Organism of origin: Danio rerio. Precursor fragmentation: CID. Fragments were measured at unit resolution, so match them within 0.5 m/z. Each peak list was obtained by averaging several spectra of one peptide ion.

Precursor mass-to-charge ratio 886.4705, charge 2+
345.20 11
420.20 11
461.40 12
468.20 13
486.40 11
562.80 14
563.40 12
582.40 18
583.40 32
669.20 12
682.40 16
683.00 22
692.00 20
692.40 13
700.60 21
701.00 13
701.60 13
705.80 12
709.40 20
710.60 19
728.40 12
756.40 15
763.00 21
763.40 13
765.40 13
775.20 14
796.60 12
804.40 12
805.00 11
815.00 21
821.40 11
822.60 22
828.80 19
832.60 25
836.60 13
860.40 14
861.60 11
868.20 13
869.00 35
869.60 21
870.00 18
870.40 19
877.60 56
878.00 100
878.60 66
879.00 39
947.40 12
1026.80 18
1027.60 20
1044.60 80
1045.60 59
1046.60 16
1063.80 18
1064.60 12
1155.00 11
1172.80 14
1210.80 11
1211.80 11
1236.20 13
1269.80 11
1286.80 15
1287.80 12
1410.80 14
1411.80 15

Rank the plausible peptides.
SGVELNKPTHFTVNTK (prob. 0.99)

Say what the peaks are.
  461.40 y4
  709.40 y6
  947.40 y8
  1044.60 y9
  1172.80 y10
  1286.80 y11
  486.40 b5
  728.40 b7
  1210.80 b11
  1410.80 b13
  692.40 y6-NH3
  1027.60 y9-NH3
  468.20 b5-H2O
  582.40 b6-H2O
  583.40 b6-NH3
  345.20 a4 or y3-NH3
  700.60 y12^2 or a7
  877.60 p-H2O^2
  1045.60 y9 M+1
  1287.80 y11 M+1
  1411.80 b13 M+1